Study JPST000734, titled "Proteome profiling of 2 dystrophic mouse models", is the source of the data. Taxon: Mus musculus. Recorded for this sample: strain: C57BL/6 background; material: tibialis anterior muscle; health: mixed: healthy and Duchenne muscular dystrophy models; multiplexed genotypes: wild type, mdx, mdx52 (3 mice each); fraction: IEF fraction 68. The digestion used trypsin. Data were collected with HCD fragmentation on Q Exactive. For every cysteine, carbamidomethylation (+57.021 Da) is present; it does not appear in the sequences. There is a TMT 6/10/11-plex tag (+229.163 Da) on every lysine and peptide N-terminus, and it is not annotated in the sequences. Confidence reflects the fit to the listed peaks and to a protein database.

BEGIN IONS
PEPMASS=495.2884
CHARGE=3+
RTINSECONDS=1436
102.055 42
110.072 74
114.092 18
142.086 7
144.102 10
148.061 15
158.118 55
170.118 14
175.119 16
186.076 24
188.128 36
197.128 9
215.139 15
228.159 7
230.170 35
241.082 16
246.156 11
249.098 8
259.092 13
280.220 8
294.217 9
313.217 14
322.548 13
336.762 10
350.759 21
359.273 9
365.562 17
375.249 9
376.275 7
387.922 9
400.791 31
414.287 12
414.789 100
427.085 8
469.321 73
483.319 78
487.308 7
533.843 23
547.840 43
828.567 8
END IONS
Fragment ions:
y1 148.06
b1++ 294.22
b2++ 350.76
b3 828.57
b3++ 414.79
b4++ 483.32
b5++ 547.84
y2-H2O 259.09
imm. E 102.06
imm. H 110.07
intact tag 230.17
Leading candidate: KIQHELEE 50% / KLQHELEE 50%
Mass alone cannot separate the I and L versions.
Precursor neutral mass: 1482.843 Da